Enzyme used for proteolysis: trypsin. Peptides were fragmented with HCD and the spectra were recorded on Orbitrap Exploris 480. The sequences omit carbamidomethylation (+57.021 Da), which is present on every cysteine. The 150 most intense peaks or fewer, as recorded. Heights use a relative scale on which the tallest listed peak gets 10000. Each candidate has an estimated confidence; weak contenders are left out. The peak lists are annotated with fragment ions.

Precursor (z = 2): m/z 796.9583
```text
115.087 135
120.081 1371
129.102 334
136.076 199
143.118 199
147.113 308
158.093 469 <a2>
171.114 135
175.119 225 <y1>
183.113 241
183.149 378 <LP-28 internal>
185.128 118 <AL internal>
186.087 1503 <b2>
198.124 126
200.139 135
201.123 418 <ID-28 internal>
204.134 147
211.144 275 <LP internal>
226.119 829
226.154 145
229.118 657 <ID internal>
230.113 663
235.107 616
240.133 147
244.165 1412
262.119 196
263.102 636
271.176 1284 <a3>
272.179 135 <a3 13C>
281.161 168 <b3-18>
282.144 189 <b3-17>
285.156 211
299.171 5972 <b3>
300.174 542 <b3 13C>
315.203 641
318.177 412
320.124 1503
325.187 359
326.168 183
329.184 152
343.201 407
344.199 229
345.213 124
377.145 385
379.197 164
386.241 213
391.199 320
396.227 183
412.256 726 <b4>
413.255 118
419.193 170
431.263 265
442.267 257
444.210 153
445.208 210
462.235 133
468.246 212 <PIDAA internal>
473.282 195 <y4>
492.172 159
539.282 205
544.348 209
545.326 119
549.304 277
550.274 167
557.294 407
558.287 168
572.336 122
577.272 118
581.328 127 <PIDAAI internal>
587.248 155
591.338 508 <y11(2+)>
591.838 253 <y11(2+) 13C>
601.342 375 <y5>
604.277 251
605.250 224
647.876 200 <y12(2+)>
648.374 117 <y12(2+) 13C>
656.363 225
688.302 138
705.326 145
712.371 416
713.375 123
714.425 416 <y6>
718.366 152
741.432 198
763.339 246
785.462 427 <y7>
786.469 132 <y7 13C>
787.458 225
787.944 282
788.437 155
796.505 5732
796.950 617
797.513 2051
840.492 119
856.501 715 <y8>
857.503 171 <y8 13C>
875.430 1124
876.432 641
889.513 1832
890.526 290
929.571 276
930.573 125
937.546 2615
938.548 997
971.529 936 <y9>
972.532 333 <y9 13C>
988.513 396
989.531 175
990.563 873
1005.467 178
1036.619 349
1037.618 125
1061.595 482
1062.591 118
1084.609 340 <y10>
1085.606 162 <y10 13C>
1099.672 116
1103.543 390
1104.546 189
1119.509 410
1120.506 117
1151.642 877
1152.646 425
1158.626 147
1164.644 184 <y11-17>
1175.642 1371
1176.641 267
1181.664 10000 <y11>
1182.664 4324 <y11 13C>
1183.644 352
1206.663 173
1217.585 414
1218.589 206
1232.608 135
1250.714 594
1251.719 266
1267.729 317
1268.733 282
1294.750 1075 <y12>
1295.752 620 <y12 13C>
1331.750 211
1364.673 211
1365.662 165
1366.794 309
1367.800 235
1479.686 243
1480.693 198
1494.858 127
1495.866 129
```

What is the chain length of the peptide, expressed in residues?
Residues: 15.

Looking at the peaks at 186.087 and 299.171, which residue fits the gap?
Peak-to-peak difference 113.084; matches leucine or isoleucine (L/I), residue mass 113.084.

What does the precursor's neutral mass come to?
It comes to 1591.902 Da, via (m/z − 1.00728) × 2.

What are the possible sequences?
NALLPIDAAIQANLR
Match probability: 99%
Lower-ranked matches: -
Another precursor seems to contribute: DFGVNATPTFLINGK, 2+, precursor 797.42. Ions: y1 147.113, y2 204.134, b2 263.102, y3 318.177, b3 320.124, b4 419.193, y4 431.263, y5 544.348, b6 604.277, y8 889.513, y9 990.563, y10 1061.595, y11 1175.642